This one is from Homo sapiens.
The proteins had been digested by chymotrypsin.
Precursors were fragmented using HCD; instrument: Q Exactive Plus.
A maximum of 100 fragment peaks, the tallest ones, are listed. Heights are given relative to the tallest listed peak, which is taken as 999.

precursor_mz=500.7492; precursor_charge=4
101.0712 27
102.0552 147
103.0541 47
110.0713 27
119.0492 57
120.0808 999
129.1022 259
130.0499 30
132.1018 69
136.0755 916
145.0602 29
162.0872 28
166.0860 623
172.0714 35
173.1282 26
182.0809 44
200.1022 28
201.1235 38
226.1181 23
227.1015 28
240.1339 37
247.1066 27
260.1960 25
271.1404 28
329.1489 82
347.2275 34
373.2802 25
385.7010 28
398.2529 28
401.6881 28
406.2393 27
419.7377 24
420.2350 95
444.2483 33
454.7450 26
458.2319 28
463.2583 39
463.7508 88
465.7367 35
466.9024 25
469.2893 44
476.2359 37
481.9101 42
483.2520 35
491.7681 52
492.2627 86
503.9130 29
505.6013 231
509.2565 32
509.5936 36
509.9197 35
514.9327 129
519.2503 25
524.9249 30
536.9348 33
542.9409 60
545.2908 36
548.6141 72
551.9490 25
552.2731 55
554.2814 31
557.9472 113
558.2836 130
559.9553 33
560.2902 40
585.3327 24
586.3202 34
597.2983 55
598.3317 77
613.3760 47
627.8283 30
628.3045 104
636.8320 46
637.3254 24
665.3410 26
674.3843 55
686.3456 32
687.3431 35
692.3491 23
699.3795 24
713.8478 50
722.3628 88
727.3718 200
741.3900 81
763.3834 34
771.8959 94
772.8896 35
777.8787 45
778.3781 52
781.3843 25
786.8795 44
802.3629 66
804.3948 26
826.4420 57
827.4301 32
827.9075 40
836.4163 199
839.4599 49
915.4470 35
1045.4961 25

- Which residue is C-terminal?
  F (phenylalanine).

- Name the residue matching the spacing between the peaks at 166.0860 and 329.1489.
  Observed difference: 163.0629. Matching residue: tyrosine (Y). Residue mass: 163.0633.

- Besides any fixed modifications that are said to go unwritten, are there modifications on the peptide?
  No, none to report.

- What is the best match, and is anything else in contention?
  TGKRDEDKDKVGNVEYF 0.99

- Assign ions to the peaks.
  - 102.0552: imm(E)
- 120.0808: imm(F)
- 136.0755: imm(Y)
- 166.0860: y1
- 172.0714: GN internal
- 271.1404: b5-NH3++
- 329.1489: y2
- 401.6881: b7++
- 465.7367: b8++
- 481.9101: b13+++
- 514.9327: b14+++
- 557.9472: b15+++
- 558.2836: b15+++ isotope
- 627.8283: b11-H2O++
- 636.8320: b11++
- 665.3410: b12++
- 687.3431: b6
- 713.8478: b13-NH3++
- 722.3628: b13++
- 763.3834: b14-NH3++
- 771.8959: b14++
- 802.3629: b7
- 827.9075: b15-NH3++
- 836.4163: b15++
- 1045.4961: b9

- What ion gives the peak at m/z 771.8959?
  m/z 771.8959 is assigned as b14++, that is, the first 14 residues (TGKRDEDKDKVGNV), charge 2+.

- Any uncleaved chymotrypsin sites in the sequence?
  1 missed: after Y16.